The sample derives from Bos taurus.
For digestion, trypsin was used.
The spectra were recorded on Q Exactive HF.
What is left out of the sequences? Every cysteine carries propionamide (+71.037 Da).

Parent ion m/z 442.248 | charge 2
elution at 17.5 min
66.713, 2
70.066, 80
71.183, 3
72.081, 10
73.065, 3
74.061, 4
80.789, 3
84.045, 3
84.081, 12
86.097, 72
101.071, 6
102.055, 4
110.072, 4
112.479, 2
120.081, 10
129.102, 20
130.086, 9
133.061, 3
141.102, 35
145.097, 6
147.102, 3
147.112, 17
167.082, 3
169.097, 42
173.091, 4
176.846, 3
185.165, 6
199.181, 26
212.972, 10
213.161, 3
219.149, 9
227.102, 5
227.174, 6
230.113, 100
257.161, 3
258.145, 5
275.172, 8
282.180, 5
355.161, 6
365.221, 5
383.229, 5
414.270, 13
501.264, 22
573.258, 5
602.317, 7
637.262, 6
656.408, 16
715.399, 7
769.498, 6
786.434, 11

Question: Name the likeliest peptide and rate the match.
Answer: PALTPEQK
Posterior probability: 99%

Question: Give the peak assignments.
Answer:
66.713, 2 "?"
70.066, 80 "Imm-P"
71.183, 3 "?"
72.081, 10 "?"
73.065, 3 "?"
74.061, 4 "Imm-T"
80.789, 3 "?"
84.045, 3 "Imm-E-H2O"
84.081, 12 "Imm-K-NH3"
86.097, 72 "Imm-L/I"
101.071, 6 "Imm-Q"
102.055, 4 "Imm-E"
110.072, 4 "?"
112.479, 2 "?"
120.081, 10 "?"
129.102, 20 "y_1-H2O"
130.086, 9 "y_1-NH3"
133.061, 3 "?"
141.102, 35 "a_2"
145.097, 6 "?"
147.102, 3 "?"
147.112, 17 "y_1"
167.082, 3 "?"
169.097, 42 "b_2"
173.091, 4 "?"
176.846, 3 "?"
185.165, 6 "?"
199.181, 26 "?"
212.972, 10 "?"
213.161, 3 "?"
219.149, 9 "?"
227.102, 5 "int PE"
227.174, 6 "?"
230.113, 100 "?"
257.161, 3 "y_2-H2O"
258.145, 5 "y_2-NH3"
275.172, 8 "y_2"
282.180, 5 "b_3"
355.161, 6 "int PEQ"
365.221, 5 "b_4-H2O"
383.229, 5 "b_4"
414.270, 13 "?"
501.264, 22 "y_4"
573.258, 5 "?"
602.317, 7 "y_5"
637.262, 6 "?"
656.408, 16 "?"
715.399, 7 "y_6"
769.498, 6 "?"
786.434, 11 "y_7"

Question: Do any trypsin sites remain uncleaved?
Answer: There are none.

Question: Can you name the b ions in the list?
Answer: b2, b3 and b4.